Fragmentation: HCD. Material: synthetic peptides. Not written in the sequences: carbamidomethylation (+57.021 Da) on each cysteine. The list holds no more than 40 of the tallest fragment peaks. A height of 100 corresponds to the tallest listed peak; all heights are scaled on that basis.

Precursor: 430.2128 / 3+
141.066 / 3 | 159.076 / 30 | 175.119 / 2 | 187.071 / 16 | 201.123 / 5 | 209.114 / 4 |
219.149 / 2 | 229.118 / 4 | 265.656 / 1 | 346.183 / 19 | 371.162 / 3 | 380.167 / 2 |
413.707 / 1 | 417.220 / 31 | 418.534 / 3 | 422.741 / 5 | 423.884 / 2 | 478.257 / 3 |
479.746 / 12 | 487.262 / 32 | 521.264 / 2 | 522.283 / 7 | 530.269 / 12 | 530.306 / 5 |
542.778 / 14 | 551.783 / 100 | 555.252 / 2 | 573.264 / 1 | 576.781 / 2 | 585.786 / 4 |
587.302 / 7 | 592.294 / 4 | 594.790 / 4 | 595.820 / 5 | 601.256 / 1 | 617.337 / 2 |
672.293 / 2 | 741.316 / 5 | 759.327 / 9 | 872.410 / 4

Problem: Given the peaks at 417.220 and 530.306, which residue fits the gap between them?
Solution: Gap: 113.086 | Match: leucine or isoleucine (L/I) | Residue mass: 113.084

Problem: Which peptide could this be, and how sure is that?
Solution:
* DAEERASLAGNR (prob. 0.99)

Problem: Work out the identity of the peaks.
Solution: y1 = 175.12; y3 = 346.18; y4 = 417.22; y4^2 = 209.11; y5 = 530.31; y5^2 = 265.66; y6 = 617.34; y8^2 = 422.74; y9^2 = 487.26; y10^2 = 551.78; y11^2 = 587.30; b2 = 187.07; b5 = 601.26; b6 = 672.29; b7 = 759.33; b7^2 = 380.17; b8 = 872.41; y9-18^2 = 478.26; y10-18^2 = 542.78; b7-18 = 741.32; b7-18^2 = 371.16; a2 = 159.08; a5 = 573.26; internal-SL = 201.12